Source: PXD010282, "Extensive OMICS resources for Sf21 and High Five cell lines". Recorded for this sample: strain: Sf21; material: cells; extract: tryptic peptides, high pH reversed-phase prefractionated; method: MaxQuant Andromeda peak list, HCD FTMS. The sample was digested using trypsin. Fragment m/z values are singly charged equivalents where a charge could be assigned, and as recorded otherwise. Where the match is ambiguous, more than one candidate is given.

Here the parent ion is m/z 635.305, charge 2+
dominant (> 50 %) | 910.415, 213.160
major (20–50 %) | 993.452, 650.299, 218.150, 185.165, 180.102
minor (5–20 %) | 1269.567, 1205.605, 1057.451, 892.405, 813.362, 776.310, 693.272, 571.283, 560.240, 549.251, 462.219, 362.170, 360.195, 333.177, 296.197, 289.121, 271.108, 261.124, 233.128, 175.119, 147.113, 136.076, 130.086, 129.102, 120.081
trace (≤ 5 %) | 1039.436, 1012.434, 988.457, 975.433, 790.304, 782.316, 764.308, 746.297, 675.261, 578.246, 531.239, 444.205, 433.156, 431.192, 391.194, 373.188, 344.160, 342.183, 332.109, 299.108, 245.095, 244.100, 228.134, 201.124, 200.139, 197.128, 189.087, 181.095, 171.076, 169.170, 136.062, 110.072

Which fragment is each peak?
129.102  y1-H2O
130.086  y1-NH3
136.076  Imm-Y
147.113  y1
171.076  internal-TS-H2O
185.165  a2
189.087  internal-TS
200.139  y2-H2O
201.124  y2-NH3
213.160  b2
218.150  y2
233.128  internal-PY-CO
245.095  internal-M(+15.99)P
261.124  internal-PY
296.197  b3-CH4SO
332.109  internal-SED
333.177  y3
342.183  b3-H2O
344.160  internal-PYT-H2O
360.195  b3
362.170  internal-PYT
433.156  internal-TSED
444.205  y4-H2O
462.219  y4
531.239  y5-H2O
549.251  y5
578.246  internal-PYTSE
650.299  y6
693.272  internal-PYTSED
813.362  y7
892.405  y8-H2O
910.415  y8
988.457  b9-CH4SO
993.452  y9-CH4SO
1039.436  y9-H2O
1057.451  y9

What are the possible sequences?
VLM(+15.99)PYTSEDAK (99%)

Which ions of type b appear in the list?
b2 and b3.

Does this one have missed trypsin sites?
It has none.

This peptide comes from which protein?
Pyruvate dehydrogenase E1 component subunit beta (SFRICE_029404, A0A2H1V0P1, Spodoptera frugiperda), residues 174 to 184; it is shared, with other genes numbering 1.

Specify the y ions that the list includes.
y1, y2, y3, y4, y5, y6, y7, y8 and y9.